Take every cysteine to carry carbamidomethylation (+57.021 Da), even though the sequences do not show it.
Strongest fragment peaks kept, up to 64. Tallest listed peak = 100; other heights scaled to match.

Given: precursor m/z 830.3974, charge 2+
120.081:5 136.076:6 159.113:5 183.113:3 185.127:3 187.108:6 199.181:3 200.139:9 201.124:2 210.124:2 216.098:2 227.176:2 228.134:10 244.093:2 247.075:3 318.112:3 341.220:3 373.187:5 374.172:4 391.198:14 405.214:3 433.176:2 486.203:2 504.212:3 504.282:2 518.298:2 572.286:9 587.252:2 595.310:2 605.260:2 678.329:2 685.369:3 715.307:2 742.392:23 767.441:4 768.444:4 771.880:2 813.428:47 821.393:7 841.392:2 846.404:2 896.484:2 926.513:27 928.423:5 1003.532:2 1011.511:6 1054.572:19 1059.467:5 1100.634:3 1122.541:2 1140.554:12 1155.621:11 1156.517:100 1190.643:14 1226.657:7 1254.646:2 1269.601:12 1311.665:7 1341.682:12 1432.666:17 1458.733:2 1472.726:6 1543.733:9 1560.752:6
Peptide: QVYLPMSYCYAVR(+10.01), very high, 99%
Modified residues: a heavy SILAC label on R13 | Calculated monoisotopic mass: 1658.7824 Da | Backbone bonds with an ion: 9 of 12 | Protein: Lanosterol synthase (LSS, P48449) | Taxon: Homo sapiens | Precursor neutral mass: 1658.780 Da | Order not fixed by the main ion series: Q1-V2, Y10-V12
Peak labels:
1156.52  y9
1432.67  y11
391.20  b3
1269.60  y10
228.13  b2
200.14  a2
821.39  precursor-H2O++
136.08  imm Y
1059.47  y8
928.42  y7
373.19  b3-H2O
374.17  b3-NH3
185.13  y1
210.12  b2-H2O
841.39  y6
504.28  b4
678.33  y5
518.30  y4

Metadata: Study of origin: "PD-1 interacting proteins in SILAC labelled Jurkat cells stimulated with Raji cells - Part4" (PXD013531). organism=Homo sapiens. Proteins were cut into peptides with trypsin. The peptides were measured on Orbitrap Fusion Lumos. Fragments with a clear isotope pattern were recalculated as singly charged ions.